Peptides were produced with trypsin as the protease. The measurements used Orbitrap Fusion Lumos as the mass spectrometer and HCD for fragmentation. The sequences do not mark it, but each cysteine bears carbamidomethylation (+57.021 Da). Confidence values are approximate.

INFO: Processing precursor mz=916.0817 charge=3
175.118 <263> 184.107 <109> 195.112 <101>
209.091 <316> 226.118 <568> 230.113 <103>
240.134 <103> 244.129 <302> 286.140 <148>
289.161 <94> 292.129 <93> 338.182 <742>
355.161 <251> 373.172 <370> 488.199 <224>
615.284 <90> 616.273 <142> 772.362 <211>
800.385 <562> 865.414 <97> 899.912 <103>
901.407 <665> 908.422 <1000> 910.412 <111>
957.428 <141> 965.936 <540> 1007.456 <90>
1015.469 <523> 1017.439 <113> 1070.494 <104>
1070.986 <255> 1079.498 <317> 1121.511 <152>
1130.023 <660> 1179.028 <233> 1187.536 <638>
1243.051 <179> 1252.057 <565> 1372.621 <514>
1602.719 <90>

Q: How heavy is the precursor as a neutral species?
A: 2745.223 Da, which is the difference m/z − 1.00728 multiplied by 3.

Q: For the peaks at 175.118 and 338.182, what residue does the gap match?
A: The two peaks differ by 163.064; this matches tyrosine (Y), residue mass 163.063.

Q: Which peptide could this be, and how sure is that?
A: DKEDTQVDSEARPMKDETFGEYR, probability 0.99

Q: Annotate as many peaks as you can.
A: 175.118 = y1 +R | 338.182 = y2 +Y | 772.362 = y6 | 901.407 = y7 +E | 1372.621 = y11 | 800.385 = y13^2 +AR | 908.422 = y15^2 +SE | 965.936 = y16^2 +D | 1015.469 = y17^2 +V | 1079.498 = y18^2 +Q | 1130.023 = y19^2 +T | 1187.536 = y20^2 +D | 1252.057 = y21^2 +E | 244.129 = b2 +DK | 373.172 = b3 +E | 488.199 = b4 +D | 1602.719 = b14 | 899.912 = y15-NH3^2 | 957.428 = y16-NH3^2 | 1070.494 = y18-H2O^2 | 1070.986 = y18-NH3^2 | 1121.511 = y19-NH3^2 | 1179.028 = y20-NH3^2 | 1243.051 = y21-H2O^2 | 226.118 = b2-H2O | 355.161 = b3-H2O | 910.412 = parent-NH3^3 | 230.113 = TQ internal

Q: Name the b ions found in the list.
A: b2, b3, b4 and b14.

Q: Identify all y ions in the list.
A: y1, y2, y6, y7, y11, y13, y15, y16, y17, y18, y19, y20 and y21.

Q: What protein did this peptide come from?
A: Neural cell adhesion molecule L1 (L1cam, P11627), residues 1158 to 1180.